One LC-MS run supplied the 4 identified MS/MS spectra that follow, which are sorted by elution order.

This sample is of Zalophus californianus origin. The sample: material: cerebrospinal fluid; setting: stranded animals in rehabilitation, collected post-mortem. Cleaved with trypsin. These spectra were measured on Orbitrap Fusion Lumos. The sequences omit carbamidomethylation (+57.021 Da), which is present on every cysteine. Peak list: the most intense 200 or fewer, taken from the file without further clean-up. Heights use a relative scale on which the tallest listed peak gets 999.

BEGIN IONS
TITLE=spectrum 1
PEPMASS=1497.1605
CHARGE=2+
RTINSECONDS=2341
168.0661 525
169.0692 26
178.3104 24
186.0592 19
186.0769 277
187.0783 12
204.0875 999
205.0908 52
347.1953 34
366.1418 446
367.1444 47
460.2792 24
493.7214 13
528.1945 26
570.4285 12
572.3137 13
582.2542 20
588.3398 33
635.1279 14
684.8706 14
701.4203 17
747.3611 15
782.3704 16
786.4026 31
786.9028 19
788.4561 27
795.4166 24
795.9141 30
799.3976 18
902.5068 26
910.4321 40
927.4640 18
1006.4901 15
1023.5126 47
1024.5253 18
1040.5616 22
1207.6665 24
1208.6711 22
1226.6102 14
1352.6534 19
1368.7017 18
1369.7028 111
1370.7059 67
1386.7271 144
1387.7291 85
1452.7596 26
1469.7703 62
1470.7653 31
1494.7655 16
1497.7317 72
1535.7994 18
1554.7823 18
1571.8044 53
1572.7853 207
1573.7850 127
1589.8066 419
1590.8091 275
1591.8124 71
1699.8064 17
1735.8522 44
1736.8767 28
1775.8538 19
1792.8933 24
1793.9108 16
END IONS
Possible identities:
- QELN(HexNAc4Hex4Fuc1)NSLQIAEK (fairly confident, 90%)
Modified residues: an N-glycan of composition HexNAc4Hex4Fuc1 on N4
Molecular formula: C120H201N21O66
Mass error: +1.6 ppm
Protein's organism: Zalophus californianus
What each peak is: y3 at 347.1953 | y4 at 460.2792 | y5 at 588.3398 | y6 at 701.4203 | y7 at 788.4561 | y8 at 902.5068 | b7 at 799.3976 | b8 at 927.4640 | b5-NH3 at 582.2542 | b7-NH3 at 782.3704 | b8-NH3 at 910.4321 | b9-NH3 at 1023.5126 | oxonium HexNAc-2H2O at 168.0661 | oxonium HexNAc-H2O at 186.0769 | oxonium HexNAc at 204.0875 | oxonium HexHexNAc at 366.1418 | oxonium Hex2HexNAc at 528.1945 | Y1++ at 795.4166 | Y0 at 1386.7271 | Y1 at 1589.8066 | Y1+Fuc at 1735.8522 | Y2 at 1792.8933 | oxonium HexNAc-2H2O isotope at 169.0692 | oxonium HexNAc-H2O isotope at 187.0783 | oxonium HexNAc isotope at 205.0908 | oxonium HexHexNAc isotope at 367.1444 | Y1++ isotope at 795.9141 | Y0 isotope at 1387.7291 | Y1 isotope at 1590.8091 | Y1 2nd isotope at 1591.8124 | Y2 isotope at 1793.9108

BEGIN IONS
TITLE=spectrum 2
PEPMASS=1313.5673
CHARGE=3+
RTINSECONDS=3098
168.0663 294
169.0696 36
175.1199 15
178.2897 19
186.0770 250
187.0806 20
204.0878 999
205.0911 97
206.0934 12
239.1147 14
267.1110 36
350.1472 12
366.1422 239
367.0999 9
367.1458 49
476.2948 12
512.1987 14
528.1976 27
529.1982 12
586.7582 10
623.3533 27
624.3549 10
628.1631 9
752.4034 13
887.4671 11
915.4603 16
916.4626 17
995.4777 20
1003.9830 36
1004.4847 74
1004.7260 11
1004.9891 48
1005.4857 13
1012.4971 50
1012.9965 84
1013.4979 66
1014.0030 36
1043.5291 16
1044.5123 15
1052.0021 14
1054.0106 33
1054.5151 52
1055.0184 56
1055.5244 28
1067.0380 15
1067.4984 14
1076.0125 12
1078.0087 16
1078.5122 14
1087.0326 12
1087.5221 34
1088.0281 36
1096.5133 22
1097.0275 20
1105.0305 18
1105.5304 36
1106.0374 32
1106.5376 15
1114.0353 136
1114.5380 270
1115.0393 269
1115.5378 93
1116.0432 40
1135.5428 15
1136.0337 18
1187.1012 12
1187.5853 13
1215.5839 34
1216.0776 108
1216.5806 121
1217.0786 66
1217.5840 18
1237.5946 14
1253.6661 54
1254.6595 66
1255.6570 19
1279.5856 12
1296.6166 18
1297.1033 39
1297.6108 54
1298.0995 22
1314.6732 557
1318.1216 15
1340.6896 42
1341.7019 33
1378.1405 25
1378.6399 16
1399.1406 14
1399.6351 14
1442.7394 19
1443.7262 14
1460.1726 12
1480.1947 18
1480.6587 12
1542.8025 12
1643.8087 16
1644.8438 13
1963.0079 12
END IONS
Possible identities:
- HENTTTSPIQYEFSLTR carrying about 1915 Da of N-glycan of unsettled composition (fairly confident, 90%)
What each peak is: y1 at 175.1199 | y5 at 623.3533 | y6 at 752.4034 | y7 at 915.4603 | y8 at 1043.5291 | y10 at 1253.6661 | y11 at 1340.6896 | y13 at 1542.8025 | y14 at 1643.8087 | b2 at 267.1110 | a2 at 239.1147 | oxonium HexNAc-2H2O at 168.0663 | oxonium HexNAc-H2O at 186.0770 | oxonium HexNAc at 204.0878 | oxonium HexHexNAc at 366.1422 | oxonium HexHexNAcFuc at 512.1987 | oxonium Hex2HexNAc at 528.1976 | Y0++ at 1012.4971 | Y1++ at 1114.0353 | Y2++ at 1215.5839 | Y3++ at 1296.6166 | oxonium HexNAc-2H2O isotope at 169.0696 | oxonium HexNAc-H2O isotope at 187.0806 | oxonium HexNAc isotope at 205.0911 | oxonium HexNAc 2nd isotope at 206.0934 | oxonium HexHexNAc isotope at 367.1458 | oxonium Hex2HexNAc isotope at 529.1982 | y5 isotope at 624.3549 | y7 isotope at 916.4626 | Y0++ isotope at 1012.9965 | Y0++ 2nd isotope at 1013.4979 | Y0++ 3rd isotope at 1014.0030 | Y1++ isotope at 1114.5380 | Y1++ 2nd isotope at 1115.0393 | Y1++ 3rd isotope at 1115.5378 | y10 isotope at 1254.6595 | y10 2nd isotope at 1255.6570 | y11 isotope at 1341.7019

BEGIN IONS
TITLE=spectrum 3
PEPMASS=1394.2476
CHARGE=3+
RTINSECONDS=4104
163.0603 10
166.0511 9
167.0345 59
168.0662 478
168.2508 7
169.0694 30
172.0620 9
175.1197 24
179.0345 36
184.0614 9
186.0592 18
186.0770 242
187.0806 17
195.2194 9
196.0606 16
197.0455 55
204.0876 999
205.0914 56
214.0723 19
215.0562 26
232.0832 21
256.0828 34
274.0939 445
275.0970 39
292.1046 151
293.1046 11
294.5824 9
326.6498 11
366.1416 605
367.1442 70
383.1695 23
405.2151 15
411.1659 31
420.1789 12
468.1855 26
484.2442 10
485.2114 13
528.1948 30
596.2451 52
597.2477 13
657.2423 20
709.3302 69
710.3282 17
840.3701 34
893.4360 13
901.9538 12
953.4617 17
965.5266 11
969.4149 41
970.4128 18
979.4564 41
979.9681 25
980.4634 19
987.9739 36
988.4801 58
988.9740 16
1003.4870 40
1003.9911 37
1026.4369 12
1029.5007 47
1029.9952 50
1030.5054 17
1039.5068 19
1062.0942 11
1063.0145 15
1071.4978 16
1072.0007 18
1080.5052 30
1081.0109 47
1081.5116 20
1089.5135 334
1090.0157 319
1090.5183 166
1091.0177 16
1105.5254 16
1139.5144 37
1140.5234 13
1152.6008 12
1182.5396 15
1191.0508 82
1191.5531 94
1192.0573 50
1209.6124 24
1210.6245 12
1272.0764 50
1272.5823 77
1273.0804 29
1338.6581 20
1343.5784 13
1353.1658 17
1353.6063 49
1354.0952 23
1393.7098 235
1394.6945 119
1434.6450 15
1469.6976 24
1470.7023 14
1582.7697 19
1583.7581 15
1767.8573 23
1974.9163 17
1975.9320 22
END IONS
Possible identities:
- GDTHGQIMEGLGFN(HexNAc4Hex5NeuAc2)LTER via the M+1 peak (fairly confident, 90%)
Modified residues: an N-glycan of composition HexNAc4Hex5NeuAc2 on N14
Molecular formula: C167H267N31O90S
Protein's organism: Zalophus californianus
What each peak is: y1 at 175.1197 | y3 at 405.2151 | y16++ at 901.9538 | b4 at 411.1659 | b5 at 468.1855 | b6 at 596.2451 | b7 at 709.3302 | b8 at 840.3701 | b9 at 969.4149 | b9++ at 485.2114 | b10 at 1026.4369 | b11 at 1139.5144 | y16-NH3++ at 893.4360 | a4 at 383.1695 | oxonium HexNAc-2H2O at 168.0662 | oxonium HexNAc-H2O at 186.0770 | oxonium HexNAc at 204.0876 | oxonium NeuAc-H2O at 274.0939 | oxonium NeuAc at 292.1046 | oxonium HexHexNAc at 366.1416 | oxonium Hex2HexNAc at 528.1948 | oxonium HexHexNAcNeuAc at 657.2423 | Y0++ at 987.9739 | Y1++ at 1089.5135 | Y2++ at 1191.0508 | Y3++ at 1272.0764 | oxonium HexNAc-2H2O isotope at 169.0694 | oxonium HexNAc-H2O isotope at 187.0806 | oxonium HexNAc isotope at 205.0914 | oxonium NeuAc-H2O isotope at 275.0970 | oxonium HexHexNAc isotope at 367.1442 | b6 isotope at 597.2477 | b7 isotope at 710.3282 | b9 isotope at 970.4128 | Y0++ isotope at 988.4801 | Y0++ 2nd isotope at 988.9740 | Y1++ isotope at 1090.0157 | Y1++ 2nd isotope at 1090.5183 | Y1++ 3rd isotope at 1091.0177 | b11 isotope at 1140.5234 | Y2++ isotope at 1191.5531 | Y2++ 2nd isotope at 1192.0573 | Y3++ isotope at 1272.5823 | Y3++ 2nd isotope at 1273.0804

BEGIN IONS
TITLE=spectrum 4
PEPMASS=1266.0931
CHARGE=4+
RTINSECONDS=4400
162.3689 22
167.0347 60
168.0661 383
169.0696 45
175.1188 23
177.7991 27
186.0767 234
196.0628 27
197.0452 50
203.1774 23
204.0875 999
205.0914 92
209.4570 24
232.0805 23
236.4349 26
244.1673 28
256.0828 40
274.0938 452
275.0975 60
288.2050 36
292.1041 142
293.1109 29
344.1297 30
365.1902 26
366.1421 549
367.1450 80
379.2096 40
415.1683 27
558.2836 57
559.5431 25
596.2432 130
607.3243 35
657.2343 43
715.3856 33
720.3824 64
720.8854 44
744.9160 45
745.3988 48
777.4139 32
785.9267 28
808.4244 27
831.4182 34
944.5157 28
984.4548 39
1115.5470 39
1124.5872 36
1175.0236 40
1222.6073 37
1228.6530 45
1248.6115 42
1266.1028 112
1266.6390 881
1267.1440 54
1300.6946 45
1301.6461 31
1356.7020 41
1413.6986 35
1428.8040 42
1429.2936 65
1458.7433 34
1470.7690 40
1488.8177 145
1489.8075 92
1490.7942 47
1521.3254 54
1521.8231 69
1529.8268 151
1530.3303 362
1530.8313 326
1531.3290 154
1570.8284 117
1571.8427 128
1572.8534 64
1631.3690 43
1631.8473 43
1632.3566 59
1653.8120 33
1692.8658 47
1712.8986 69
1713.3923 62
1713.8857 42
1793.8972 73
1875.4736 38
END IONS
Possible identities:
- ALGHLDLSGNHLQTLPPGLLAN(HexNAc4Hex5NeuAc2)FTSLR via the M+1 peak (fairly confident, 90%)
Modified residues: an N-glycan of composition HexNAc4Hex5NeuAc2 on N22
Molecular formula: C212H343N43O98
Protein's organism: Zalophus californianus
What each peak is: y1 at 175.1188 | y2 at 288.2050 | y7 at 808.4244 | b4 at 379.2096 | b6 at 607.3243 | b11 at 1115.5470 | b11++ at 558.2836 | b12 at 1228.6530 | b13 at 1356.7020 | b15 at 1570.8284 | b15++ at 785.9267 | b14-H2O++ at 720.3824 | b15-NH3++ at 777.4139 | oxonium HexNAc-2H2O at 168.0661 | oxonium HexNAc-H2O at 186.0767 | oxonium HexNAc at 204.0875 | oxonium NeuAc-H2O at 274.0938 | oxonium NeuAc at 292.1041 | oxonium HexHexNAc at 366.1421 | oxonium HexHexNAcNeuAc at 657.2343 | Y1++ at 1529.8268 | Y2++ at 1631.3690 | internal NHL at 365.1902 | oxonium HexNAc-2H2O isotope at 169.0696 | oxonium HexNAc isotope at 205.0914 | oxonium NeuAc-H2O isotope at 275.0975 | oxonium HexHexNAc isotope at 367.1450 | b14-H2O++ isotope at 720.8854 | Y1++ isotope at 1530.3303 | Y1++ 2nd isotope at 1530.8313 | Y1++ 3rd isotope at 1531.3290 | b15 isotope at 1571.8427 | b15 2nd isotope at 1572.8534